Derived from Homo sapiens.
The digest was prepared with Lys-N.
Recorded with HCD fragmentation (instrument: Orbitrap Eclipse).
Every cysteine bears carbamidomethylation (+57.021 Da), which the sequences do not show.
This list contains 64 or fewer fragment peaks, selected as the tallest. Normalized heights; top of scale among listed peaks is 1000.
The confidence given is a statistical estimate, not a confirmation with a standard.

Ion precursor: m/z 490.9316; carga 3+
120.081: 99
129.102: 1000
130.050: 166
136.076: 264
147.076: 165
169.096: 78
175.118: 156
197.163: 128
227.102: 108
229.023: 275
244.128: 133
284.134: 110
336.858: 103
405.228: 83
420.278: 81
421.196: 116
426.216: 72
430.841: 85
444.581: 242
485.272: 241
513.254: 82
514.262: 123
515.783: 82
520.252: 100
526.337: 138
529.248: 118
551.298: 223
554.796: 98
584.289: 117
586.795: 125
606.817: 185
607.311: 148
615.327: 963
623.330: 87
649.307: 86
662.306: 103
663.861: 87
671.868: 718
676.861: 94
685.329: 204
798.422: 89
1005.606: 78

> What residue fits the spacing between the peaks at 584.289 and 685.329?
The residue mass of threonine (T) is 101.048, which matches the gap of 101.040.

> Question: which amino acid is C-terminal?
The residue is arginine (R).

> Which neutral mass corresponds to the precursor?
Take the m/z, subtract 1.00728, multiply what remains by 3, and you get 1469.773 Da.

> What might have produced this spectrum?
KAVAGVM(ox)ITASHNR
Assignment confidence: very high

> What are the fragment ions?
y1 (175.118); y5-NH3++ (284.134); y3 (426.216); y4 (513.254); y9-NH3++ (514.262); b6 (526.337); y11-CH4SO++ (554.796); y5 (584.289); y11++ (586.795); y6 (685.329); y7 (798.422)